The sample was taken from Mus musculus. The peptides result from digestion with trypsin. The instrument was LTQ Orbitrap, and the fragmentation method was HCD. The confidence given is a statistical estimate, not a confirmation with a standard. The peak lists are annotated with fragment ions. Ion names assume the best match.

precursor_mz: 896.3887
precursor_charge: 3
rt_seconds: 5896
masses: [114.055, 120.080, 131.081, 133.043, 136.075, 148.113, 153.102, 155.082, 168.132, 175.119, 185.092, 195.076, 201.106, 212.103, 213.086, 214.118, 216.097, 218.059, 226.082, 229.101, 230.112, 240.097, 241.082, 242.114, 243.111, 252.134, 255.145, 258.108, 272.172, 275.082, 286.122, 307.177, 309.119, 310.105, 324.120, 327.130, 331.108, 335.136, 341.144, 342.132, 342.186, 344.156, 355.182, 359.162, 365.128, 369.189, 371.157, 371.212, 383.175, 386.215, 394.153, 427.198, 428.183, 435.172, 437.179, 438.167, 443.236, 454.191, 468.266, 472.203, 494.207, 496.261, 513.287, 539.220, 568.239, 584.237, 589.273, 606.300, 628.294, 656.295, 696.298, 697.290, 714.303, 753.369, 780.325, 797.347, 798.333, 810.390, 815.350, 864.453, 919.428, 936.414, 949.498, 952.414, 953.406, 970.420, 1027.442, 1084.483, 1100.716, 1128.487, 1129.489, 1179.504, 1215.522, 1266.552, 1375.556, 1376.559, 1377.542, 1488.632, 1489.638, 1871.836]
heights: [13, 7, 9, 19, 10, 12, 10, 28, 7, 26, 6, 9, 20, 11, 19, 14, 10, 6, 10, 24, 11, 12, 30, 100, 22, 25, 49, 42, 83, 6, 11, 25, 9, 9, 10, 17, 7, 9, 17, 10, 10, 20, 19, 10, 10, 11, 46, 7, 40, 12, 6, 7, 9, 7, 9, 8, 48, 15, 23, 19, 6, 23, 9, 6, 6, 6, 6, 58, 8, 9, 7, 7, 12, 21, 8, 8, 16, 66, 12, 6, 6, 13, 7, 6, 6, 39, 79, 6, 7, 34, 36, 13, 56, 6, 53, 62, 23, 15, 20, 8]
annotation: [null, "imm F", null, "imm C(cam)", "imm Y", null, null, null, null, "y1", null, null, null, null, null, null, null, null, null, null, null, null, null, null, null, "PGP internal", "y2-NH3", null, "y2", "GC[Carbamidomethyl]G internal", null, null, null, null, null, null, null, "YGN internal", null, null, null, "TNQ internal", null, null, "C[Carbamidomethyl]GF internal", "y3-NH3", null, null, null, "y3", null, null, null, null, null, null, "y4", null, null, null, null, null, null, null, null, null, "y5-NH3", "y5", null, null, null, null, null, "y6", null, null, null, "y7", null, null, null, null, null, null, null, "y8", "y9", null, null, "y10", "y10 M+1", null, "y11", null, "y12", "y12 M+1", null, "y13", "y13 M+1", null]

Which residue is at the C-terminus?
Arginine, symbol R.

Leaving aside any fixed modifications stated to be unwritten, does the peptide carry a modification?
Yes, record dimethylation on the N-terminus, oxidation on M11, carbamidomethylation on C13 and carbamidomethylation on C17.

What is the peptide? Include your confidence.
[Dimethyl]-AQETNQTPGPM[Oxidation]LC[Carbamidomethyl]STGC[Carbamidomethyl]GFYGNPR
Certainty: probable, 90%

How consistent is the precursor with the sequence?
Theoretical m/z 896.3931; mass error -4.9 ppm.